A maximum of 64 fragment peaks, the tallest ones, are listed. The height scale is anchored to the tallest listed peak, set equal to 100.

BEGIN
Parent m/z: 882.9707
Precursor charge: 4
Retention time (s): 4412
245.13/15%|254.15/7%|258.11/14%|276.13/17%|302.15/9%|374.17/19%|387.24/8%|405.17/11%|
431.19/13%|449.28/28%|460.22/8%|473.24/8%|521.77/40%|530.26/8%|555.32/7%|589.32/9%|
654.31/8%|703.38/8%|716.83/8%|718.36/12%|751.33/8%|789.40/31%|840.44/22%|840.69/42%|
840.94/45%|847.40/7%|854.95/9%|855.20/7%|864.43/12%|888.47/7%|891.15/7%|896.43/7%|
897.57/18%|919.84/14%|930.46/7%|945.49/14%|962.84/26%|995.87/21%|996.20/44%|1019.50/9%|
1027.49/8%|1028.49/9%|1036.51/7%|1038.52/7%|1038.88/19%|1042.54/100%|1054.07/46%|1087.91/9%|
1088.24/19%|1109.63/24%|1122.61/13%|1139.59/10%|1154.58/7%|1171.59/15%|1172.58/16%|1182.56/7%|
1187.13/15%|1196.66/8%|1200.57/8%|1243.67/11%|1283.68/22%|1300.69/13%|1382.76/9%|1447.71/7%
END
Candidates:
  IGPFEVESALIEHPAVAESAVVSSPDPIRGEVVK | 90%
Formula: C158H254N40O51
Theoretical neutral mass: 3527.8512 Da
Explained intensity: 52%
Bond coverage: 17 of 33
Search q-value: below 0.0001
Species: Bos taurus
Peak labels: y21 2+ at 1054.07, y32 4+ M+2 at 840.94, y29 3+ M+1 at 996.20, y32 4+ M+1 at 840.69, y8 2+ at 449.28, y28 3+ at 962.84, y10 at 1109.63, y12 at 1283.68, y32 4+ at 840.44, y29 3+ at 995.87, internal PFE at 374.17, y31 3+ M+1 at 1088.24, y30 3+ at 1038.88, y8 at 897.57, y23 2+ at 1187.13, y27 3+ at 919.84, b18 2+ at 945.49, y22 2+ at 1122.61, internal GPFE at 431.19, y24 2+ at 1243.67, y13 at 1382.76, internal GPF at 302.15, y31 3+ at 1087.91, internal PFEV at 473.24, y11 at 1196.66, y10 2+ at 555.32, b9 at 930.46
Probable second peptide in the scan: ATPTFNYQLYFQEPGVAEAELEK (3+), giving y5 at 589.32, y6 at 718.36, y7 at 789.40, y8 at 888.47, b9 at 1036.51, y10 at 1042.54, y11 at 1171.59

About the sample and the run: The sample comes from Bos taurus. Experimental condition: strain: German Holstein; material: kidney cortex and medulla; medium: total mixed ration, 15% crude protein. The peptides result from digestion with trypsin. Spectrometer: Q Exactive HF.